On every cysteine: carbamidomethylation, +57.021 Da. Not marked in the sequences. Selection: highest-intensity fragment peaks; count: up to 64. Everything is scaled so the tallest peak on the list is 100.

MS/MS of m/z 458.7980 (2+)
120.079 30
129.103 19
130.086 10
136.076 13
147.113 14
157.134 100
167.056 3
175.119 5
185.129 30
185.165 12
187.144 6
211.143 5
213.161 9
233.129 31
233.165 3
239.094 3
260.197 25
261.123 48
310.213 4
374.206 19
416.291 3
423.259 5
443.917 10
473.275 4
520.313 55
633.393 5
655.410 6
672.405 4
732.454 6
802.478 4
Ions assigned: 157.13 [a2] | 520.31 [y4] | 261.12 [internal PY] | 233.13 [internal PY-CO] | 185.13 [b2] | 260.20 [y2] | 374.21 [internal LPY] | 129.10 [y1-H2O] | 147.11 [y1] | 136.08 [Y immonium] | 185.17 [internal IV-CO] | 130.09 [y1-NH3] | 213.16 [internal IV] | 732.45 [y6] | 633.39 [y5] | 423.26 [y3] | 211.14 [internal LP] | 473.28 [internal VLPY] | 310.21 [internal VLP]
Possible identities:
1) AIVLPYLK [secure, 99%]
Elemental formula: C46H77N9O10; Precursor error: +2.3 ppm; Share of listed intensity explained: 84%; Cleavages seen: 6 of 7; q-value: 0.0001

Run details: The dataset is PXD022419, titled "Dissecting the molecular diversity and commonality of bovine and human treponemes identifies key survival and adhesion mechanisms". The sample: material: cell pellet. Digestion of the proteins employed trypsin. Instrument | Q Exactive.